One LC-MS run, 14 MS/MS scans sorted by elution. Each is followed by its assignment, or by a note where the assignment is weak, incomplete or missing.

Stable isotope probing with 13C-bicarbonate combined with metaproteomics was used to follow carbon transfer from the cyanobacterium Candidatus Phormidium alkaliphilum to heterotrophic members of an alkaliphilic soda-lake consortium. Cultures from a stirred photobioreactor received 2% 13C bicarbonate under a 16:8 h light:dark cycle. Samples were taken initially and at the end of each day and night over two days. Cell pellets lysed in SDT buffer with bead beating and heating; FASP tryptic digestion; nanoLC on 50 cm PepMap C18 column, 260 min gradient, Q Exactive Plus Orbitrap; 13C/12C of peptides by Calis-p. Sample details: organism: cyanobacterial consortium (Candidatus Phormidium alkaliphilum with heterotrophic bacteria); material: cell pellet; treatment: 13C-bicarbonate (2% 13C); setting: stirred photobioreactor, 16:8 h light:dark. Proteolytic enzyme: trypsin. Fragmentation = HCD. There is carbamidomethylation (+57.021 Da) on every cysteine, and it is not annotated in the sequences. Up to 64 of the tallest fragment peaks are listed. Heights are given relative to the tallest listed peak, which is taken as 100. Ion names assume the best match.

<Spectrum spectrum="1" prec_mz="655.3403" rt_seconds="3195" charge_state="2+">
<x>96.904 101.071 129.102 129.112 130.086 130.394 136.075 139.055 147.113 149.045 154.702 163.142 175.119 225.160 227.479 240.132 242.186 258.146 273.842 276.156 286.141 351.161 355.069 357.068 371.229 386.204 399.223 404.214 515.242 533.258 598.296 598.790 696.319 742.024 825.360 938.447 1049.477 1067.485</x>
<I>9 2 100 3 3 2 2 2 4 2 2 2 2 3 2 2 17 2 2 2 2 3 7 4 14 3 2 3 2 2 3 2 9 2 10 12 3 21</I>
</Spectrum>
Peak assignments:
147.113 → y1
276.156 → y2
404.214 → y3
533.258 → y4
696.319 → y5
825.360 → y6
938.447 → y7
1067.485 → y8
598.296 → y9²⁺
242.186 → b2
371.229 → b3
129.102 → y1-H2O
130.086 → y1-NH3
258.146 → y2-H2O
386.204 → y3-H2O
515.242 → y4-H2O
1049.477 → y8-H2O
225.160 → b2-NH3
101.071 → imm Q
136.075 → imm Y
Possible identities:
1. LKEIEYEQEK via the M+1 peak | high

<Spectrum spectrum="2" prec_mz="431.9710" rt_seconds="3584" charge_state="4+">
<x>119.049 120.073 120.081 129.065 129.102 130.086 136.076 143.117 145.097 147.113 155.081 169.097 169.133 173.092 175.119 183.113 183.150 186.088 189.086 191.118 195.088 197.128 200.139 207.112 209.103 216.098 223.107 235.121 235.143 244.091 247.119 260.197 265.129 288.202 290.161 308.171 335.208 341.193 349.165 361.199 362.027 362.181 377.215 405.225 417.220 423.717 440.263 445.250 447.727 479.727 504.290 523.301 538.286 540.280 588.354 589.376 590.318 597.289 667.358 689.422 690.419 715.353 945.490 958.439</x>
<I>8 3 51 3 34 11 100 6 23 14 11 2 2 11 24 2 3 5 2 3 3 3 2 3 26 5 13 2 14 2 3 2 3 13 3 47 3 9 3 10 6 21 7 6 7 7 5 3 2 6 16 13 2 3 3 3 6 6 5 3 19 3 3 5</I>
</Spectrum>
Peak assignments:
147.113 → y1
341.193 → y3
440.263 → y4
715.353 → y6
958.439 → y8
479.727 → y8²⁺
209.103 → b2
308.171 → b3
405.225 → b4
504.290 → b5
667.358 → b6
129.102 → y1-H2O
130.086 → y1-NH3
523.301 → y5-CH4SO
447.727 → y8-CH4SO²⁺
290.161 → b3-H2O
136.076 → imm Y
Possible identities:
1. AHVPVYVNEQM[+15.9949]VGHK via the M+1 peak | high

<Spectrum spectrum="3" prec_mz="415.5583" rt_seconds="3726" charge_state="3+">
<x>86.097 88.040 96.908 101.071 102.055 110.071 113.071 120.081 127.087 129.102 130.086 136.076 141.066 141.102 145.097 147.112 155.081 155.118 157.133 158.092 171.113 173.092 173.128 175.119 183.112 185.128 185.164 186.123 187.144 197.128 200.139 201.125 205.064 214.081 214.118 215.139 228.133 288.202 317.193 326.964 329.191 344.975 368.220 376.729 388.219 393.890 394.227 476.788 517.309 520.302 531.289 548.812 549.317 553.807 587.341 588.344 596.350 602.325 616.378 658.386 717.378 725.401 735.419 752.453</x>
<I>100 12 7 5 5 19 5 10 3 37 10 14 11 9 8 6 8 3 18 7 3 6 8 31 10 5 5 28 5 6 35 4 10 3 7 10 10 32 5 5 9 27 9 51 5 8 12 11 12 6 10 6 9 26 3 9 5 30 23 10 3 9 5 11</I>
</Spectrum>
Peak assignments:
175.119 → y1
329.191 → y3
752.453 → y7
376.729 → y7²⁺
476.788 → y9²⁺
520.302 → y10²⁺
548.812 → y11²⁺
205.064 → b2
158.092 → y1-NH3
735.419 → y7-NH3
368.220 → y7-NH3²⁺
141.066 → b2-CH4SO
393.890 → parent-CH4SO³⁺
86.097 → imm L/I
394.227 → parent-CH4SO³⁺ isotope
549.317 → y11²⁺ isotope
Possible identities:
1. M[+15.9949]GSSIPGIRPGR via the M+1 peak | high

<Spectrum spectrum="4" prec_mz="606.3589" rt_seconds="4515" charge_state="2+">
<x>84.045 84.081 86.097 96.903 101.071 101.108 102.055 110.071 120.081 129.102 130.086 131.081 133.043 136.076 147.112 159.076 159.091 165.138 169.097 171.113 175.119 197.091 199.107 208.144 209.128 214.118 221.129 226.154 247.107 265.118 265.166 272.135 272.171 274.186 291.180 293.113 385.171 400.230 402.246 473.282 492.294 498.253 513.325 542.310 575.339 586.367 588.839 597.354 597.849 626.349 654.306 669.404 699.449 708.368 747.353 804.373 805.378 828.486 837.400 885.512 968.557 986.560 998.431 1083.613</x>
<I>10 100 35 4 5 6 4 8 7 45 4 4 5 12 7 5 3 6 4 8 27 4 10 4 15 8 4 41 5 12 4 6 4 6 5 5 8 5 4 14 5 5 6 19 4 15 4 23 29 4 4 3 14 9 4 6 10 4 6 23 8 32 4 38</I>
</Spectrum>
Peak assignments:
175.119 → y1
473.282 → y4
586.367 → y5
699.449 → y6
828.486 → y7
159.076 → b2
626.349 → b6
131.081 → a2
597.354 → parent-H2O²⁺
597.849 → parent-NH3²⁺
84.045 → imm E-H2O
84.081 → imm K-NH3
86.097 → imm L/I
101.108 → imm K
102.055 → imm E
Possible identities:
1. ASPKELLNLAR | fairly high

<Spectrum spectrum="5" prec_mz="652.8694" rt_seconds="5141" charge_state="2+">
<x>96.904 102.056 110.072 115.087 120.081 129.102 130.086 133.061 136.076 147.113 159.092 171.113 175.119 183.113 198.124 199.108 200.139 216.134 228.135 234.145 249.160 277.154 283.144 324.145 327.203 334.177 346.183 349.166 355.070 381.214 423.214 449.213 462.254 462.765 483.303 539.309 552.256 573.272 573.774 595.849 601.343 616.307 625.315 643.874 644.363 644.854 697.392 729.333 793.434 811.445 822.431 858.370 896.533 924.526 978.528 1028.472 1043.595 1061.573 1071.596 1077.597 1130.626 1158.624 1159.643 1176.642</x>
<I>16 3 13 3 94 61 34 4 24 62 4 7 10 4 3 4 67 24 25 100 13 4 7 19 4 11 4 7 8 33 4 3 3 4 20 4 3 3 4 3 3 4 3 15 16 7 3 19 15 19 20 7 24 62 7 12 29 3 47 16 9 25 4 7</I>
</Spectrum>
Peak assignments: no assignments
Possible identities: unassigned

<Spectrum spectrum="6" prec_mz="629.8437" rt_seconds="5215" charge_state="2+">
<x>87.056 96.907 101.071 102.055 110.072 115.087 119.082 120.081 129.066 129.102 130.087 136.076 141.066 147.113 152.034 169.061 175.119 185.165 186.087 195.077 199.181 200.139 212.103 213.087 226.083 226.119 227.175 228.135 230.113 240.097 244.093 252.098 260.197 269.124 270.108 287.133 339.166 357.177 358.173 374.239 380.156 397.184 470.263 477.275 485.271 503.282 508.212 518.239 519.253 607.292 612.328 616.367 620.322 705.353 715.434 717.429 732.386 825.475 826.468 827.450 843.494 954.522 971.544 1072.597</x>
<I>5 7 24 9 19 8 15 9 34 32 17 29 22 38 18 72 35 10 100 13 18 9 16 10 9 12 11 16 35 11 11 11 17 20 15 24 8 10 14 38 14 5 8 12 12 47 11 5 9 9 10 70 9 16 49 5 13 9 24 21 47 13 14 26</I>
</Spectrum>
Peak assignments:
147.113 → y1
260.197 → y2
374.239 → y3
503.282 → y4
616.367 → y5
715.434 → y6
843.494 → y7
971.544 → y8
1072.597 → y9
186.087 → b2
287.133 → b3
129.102 → y1-H2O
130.087 → y1-NH3
485.271 → y4-H2O
825.475 → y7-H2O
826.468 → y7-NH3
954.522 → y8-NH3
477.275 → y8-H2O²⁺
169.061 → b2-NH3
269.124 → b3-H2O
270.108 → b3-NH3
397.184 → b4-H2O
200.139 → int(QV-CO)
212.103 → int(QT-H2O)
226.083 → int(EN-H2O)
228.135 → int(QV)
230.113 → int(QT)
244.093 → int(EN)
339.166 → int(LEN-H2O)
357.177 → int(LEN)
358.173 → int(QTQ)
470.263 → int(QVLE)
87.056 → imm N
101.071 → imm Q
102.055 → imm E
Possible identities:
1. GQTQQVLENLK via the M+1 peak | high

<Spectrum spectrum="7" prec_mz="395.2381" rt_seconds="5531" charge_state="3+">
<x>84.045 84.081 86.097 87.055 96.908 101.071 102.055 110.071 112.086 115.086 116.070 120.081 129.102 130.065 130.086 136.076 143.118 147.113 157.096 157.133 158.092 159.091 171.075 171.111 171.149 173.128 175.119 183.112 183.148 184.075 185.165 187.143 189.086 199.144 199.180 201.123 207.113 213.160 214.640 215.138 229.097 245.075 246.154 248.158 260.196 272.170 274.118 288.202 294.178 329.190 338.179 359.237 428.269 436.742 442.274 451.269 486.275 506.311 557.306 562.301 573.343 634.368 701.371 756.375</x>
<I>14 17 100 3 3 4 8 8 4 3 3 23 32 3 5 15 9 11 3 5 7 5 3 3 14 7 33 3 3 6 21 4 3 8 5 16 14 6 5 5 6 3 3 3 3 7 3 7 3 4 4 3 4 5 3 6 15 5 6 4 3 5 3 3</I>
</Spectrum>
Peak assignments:
175.119 → y1
272.170 → y2
428.269 → y3
214.640 → y3²⁺
436.742 → y7²⁺
486.275 → y8²⁺
213.160 → b2
158.092 → y1-NH3
756.375 → y6-NH3
185.165 → a2
86.097 → imm L/I
112.086 → imm R-NH3
Possible identities:
1. LVVVVMDRPR | fairly high

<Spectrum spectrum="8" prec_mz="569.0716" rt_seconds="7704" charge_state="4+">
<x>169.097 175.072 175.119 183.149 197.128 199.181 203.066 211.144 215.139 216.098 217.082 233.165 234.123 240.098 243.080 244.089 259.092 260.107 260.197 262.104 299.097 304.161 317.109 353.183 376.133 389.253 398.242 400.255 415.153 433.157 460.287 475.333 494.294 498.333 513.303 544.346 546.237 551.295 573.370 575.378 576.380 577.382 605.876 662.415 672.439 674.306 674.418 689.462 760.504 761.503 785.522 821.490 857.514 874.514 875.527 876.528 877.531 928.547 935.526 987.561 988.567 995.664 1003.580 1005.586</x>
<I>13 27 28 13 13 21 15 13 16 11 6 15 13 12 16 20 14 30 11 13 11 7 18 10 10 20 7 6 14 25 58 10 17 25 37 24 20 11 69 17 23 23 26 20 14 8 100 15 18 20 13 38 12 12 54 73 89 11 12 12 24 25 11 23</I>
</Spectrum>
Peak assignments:
544.346 → y5
672.439 → y6
785.522 → y7
995.664 → y9
498.333 → y9²⁺
605.876 → y11²⁺
662.415 → y12²⁺
175.072 → b2
433.157 → b4
546.237 → b5
674.306 → b6
415.153 → b4-H2O
Possible identities:
1. SSEELQQFITNPIIKPATKK via the M+1 peak | high

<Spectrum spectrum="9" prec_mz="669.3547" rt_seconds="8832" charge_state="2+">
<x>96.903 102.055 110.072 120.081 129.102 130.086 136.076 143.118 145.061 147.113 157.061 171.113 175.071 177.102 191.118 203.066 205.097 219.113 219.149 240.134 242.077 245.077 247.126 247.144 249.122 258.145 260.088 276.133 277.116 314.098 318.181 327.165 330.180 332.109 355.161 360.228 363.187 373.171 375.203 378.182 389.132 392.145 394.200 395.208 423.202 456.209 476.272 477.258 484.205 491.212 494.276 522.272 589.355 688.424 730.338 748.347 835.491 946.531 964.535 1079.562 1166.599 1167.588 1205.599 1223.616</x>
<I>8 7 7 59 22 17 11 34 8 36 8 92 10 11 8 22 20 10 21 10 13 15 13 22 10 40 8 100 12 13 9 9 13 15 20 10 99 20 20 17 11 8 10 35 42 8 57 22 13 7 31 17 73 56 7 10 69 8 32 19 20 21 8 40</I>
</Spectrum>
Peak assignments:
147.113 → y1
363.187 → y3
476.272 → y4
589.355 → y5
688.424 → y6
835.491 → y7
964.535 → y8
1079.562 → y9
1166.599 → y10
1223.616 → y11
171.113 → b2
258.145 → b3
373.171 → b4
748.347 → b7
129.102 → y1-H2O
130.086 → y1-NH3
946.531 → y8-H2O
1205.599 → y11-H2O
240.134 → b3-H2O
355.161 → b4-H2O
484.205 → b5-H2O
730.338 → b7-H2O
143.118 → a2
145.061 → int(GS)
175.071 → int(SD-CO)
203.066 → int(SD)
219.149 → int(FV-CO)
242.077 → int(GSD-H2O)
245.077 → int(DE)
247.144 → int(FV)
249.122 → int(EF-CO)
260.088 → int(GSD)
277.116 → int(EF)
314.098 → int(SDE-H2O)
332.109 → int(SDE)
360.228 → int(FVL)
389.132 → int(GSDE)
392.145 → int(DEF)
491.212 → int(DEFV)
102.055 → imm E
120.081 → imm F
Possible identities:
1. LGSDEFVLLSEK via the M+1 peak | high

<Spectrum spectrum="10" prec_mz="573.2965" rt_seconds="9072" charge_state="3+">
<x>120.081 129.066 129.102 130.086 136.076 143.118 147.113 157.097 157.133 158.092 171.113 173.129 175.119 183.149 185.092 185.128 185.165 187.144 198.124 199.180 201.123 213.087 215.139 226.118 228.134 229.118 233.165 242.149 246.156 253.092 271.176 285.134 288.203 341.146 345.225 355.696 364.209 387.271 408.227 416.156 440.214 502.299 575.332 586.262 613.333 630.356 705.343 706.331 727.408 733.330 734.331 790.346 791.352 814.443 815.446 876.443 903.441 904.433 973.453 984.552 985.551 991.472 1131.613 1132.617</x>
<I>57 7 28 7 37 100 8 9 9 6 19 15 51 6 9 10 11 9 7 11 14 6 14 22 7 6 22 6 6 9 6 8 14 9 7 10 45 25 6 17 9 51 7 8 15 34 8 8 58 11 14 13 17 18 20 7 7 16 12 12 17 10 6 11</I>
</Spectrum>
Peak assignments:
175.119 → y1
288.203 → y2
387.271 → y3
502.299 → y4
630.356 → y5
727.408 → y6
364.209 → y6²⁺
814.443 → y7
984.552 → y9
1131.613 → y10
171.113 → b2
586.262 → b5
733.330 → b6
790.346 → b7
903.441 → b8
158.092 → y1-NH3
271.176 → y2-NH3
613.333 → y5-NH3
355.696 → y6-NH3²⁺
706.331 → b13-H2O²⁺
143.118 → a2
157.097 → int(SP-CO)
173.129 → int(IS-CO)
185.092 → int(SP)
198.124 → int(PQ-CO)
201.123 → int(IS)
226.118 → int(PQ)
253.092 → int(DH)
285.134 → int(HF)
341.146 → int(PQD)
416.156 → int(YDH)
440.214 → int(PQDV)
120.081 → imm F
136.076 → imm Y
734.331 → b6 isotope
791.352 → b7 isotope
815.446 → y7 isotope
985.551 → y9 isotope
1132.617 → y10 isotope
Possible identities:
1. GIYDHFGISPQDVIR via the M+1 peak | high

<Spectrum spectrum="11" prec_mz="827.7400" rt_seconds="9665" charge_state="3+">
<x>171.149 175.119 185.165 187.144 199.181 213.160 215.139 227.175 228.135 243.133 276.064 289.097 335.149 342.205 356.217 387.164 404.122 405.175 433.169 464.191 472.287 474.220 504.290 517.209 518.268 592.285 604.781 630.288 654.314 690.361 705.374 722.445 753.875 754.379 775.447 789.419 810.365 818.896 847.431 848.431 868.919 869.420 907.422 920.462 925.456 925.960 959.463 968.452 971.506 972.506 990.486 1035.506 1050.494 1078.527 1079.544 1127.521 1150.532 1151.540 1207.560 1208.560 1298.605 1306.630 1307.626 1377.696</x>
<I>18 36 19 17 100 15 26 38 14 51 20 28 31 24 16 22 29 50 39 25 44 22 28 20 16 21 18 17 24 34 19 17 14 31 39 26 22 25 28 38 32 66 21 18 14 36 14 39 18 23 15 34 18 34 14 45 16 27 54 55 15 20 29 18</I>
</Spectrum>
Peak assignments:
175.119 → y1
335.149 → y2
464.191 → y3
592.285 → y4
705.374 → y5
1035.506 → y8
518.268 → y8²⁺
1150.532 → y9
1207.560 → y10
1306.630 → y11
753.875 → y13²⁺
868.919 → y15²⁺
925.456 → y16²⁺
227.175 → b2
342.205 → b3
630.288 → b5
199.181 → a2
404.122 → int(DCQ)
517.209 → int(LDCQ)
754.379 → y13²⁺ isotope
869.420 → y15²⁺ isotope
925.960 → y16²⁺ isotope
1151.540 → y9 isotope
1208.560 → y10 isotope
1307.626 → y11 isotope
Possible identities:
1. LLDCQITESLVGDGCILKECR via the M+2 peak | high

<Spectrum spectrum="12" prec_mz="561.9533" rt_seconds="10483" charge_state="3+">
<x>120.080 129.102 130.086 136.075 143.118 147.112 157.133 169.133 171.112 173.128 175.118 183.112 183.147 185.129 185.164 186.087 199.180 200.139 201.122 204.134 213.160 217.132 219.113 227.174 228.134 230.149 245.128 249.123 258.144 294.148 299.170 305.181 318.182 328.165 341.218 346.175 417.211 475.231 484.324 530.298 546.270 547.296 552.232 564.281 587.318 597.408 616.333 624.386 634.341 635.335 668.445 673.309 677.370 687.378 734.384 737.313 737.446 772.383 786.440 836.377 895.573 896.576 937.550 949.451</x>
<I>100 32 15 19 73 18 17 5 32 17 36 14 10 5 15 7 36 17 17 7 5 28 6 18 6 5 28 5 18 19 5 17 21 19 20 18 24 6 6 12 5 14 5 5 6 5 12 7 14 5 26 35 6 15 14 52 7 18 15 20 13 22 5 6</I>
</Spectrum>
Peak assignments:
147.112 → y1
294.148 → y2
552.232 → y4
737.313 → y6
836.377 → y7
949.451 → y8
475.231 → y8²⁺
171.112 → b2
318.182 → b3
734.384 → b7
129.102 → y1-H2O
130.086 → y1-NH3
230.149 → y2-CH4SO
673.309 → y6-CH4SO
772.383 → y7-CH4SO
143.118 → a2
328.165 → int(PFT-H2O)
341.218 → int(AIVG)
346.175 → int(PFT)
417.211 → int(PFTA)
530.298 → int(PFTAI)
120.080 → imm F
Possible identities:
1. AVFPFTAIVGQEEM[+15.9949]K via the M+1 peak | high

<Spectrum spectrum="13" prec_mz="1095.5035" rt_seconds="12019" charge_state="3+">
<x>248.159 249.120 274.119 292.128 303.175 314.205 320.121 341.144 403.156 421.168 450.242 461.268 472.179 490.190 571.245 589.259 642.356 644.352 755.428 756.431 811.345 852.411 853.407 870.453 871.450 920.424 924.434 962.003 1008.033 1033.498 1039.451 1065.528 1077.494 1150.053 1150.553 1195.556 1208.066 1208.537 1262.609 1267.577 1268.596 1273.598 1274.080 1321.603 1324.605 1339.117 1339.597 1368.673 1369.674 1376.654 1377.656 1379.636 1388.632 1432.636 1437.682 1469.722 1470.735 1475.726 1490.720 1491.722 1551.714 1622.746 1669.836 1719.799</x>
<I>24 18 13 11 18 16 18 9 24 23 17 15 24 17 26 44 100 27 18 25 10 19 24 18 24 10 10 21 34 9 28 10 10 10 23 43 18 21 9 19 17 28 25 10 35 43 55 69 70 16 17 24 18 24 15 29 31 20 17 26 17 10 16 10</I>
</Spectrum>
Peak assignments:
248.159 → y2
461.268 → y4
1368.673 → y12
1469.722 → y13
1150.053 → y21²⁺
320.121 → b3
421.168 → b4
1379.636 → y25-NH3²⁺
403.156 → b4-H2O
490.190 → b5-H2O
589.259 → b6-H2O
292.128 → a3
1150.553 → y21²⁺ isotope
1369.674 → y12 isotope
1470.735 → y13 isotope
Possible identities:
1. N[+0.9840]GFTSVMMDGSLEEDAKTPASFEYNVNVTK via the M+2 peak | low

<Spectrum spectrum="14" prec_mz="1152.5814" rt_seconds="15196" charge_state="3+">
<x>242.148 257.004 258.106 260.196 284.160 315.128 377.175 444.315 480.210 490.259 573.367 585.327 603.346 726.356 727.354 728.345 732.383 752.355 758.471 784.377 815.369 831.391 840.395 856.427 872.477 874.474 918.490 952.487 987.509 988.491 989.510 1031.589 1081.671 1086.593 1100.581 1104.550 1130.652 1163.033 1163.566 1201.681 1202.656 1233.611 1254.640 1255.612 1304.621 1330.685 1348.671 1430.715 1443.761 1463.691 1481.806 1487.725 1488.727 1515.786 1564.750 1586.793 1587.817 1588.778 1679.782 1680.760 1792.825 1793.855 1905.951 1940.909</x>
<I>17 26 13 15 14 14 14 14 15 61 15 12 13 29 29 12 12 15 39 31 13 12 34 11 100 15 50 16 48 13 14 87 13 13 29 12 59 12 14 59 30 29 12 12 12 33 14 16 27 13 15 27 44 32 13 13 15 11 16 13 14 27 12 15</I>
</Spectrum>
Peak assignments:
260.196 → y2
444.315 → y4
758.471 → y8
918.490 → y9
1031.589 → y10
1130.652 → y11
1201.681 → y12
1515.786 → y15
242.148 → b3
585.327 → b6
1104.550 → b10
1233.611 → b11
1463.691 → b13
1564.750 → b14
1679.782 → b15
840.395 → b15²⁺
1792.825 → b16
1163.033 → b21²⁺
987.509 → y19-H2O²⁺
831.391 → b15-H2O²⁺
315.128 → int(GEQ)
Possible identities:
1. AGILETSFREETETDLFGEQAVLCGGLSALIK via the M+1 peak | fairly high